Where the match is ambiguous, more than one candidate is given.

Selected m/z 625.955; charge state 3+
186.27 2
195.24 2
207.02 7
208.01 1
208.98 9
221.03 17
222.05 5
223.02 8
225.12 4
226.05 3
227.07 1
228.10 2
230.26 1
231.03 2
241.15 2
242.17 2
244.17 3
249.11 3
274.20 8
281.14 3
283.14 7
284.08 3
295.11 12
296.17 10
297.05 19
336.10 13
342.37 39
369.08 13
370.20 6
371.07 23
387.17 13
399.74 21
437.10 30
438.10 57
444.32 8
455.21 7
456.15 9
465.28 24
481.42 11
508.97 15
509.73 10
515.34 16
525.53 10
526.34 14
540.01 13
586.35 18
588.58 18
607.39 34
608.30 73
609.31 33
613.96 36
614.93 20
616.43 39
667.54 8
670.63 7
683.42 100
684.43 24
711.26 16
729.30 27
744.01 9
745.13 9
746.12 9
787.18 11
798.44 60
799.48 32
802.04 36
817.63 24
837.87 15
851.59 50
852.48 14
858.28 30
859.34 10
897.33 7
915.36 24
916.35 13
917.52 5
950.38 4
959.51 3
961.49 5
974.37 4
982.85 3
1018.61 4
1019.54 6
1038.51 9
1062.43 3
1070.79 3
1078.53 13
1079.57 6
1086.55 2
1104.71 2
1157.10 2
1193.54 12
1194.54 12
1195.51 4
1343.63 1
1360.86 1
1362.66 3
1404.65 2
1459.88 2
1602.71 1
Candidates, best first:
- [+42.0106]-SNPDSWEGYDPAQLVR, 85%
- other, 15%
Elemental formula: C82H118N22O29
Calculated monoisotopic mass: 1874.8435 Da
Explained intensity: 50%
Backbone bonds with an ion: 13 of 15
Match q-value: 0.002
Residues whose order the peaks leave open: S1-N2, P3-D4
Fragment matches: 244.17 is b2 | 274.20 is y2 | 342.37 is y6++ | 387.17 is y3 | 399.74 is y7++ | 438.10 is b4-H2O | 456.15 is b4 | 481.42 is y8++ | 515.34 is y4 | 540.01 is b9++ | 586.35 is y5 | 667.54 is y11++ | 683.42 is y6 | 684.43 is y6 M+1 | 711.26 is b6-H2O or y12++ | 729.30 is b6 | 745.13 is b13++ | 798.44 is y7 | 799.48 is y7 M+1 | 802.04 is b14++ | 851.59 is b15++ | 858.28 is b7 | 859.34 is b7 M+1 | 897.33 is b8-H2O | 915.36 is b8 | 916.35 is b8 M+1 | 961.49 is y8 | 1018.61 is y9 | 1078.53 is b9 | 1079.57 is b9 M+1 | 1193.54 is b10 | 1194.54 is b10 M+1 | 1602.71 is b14

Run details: The sample was sourced from Arabidopsis thaliana. Digestion was done with trypsin. Mass spectrometer: LTQ Orbitrap Velos. Expect fragment mass errors of up to 0.5 m/z.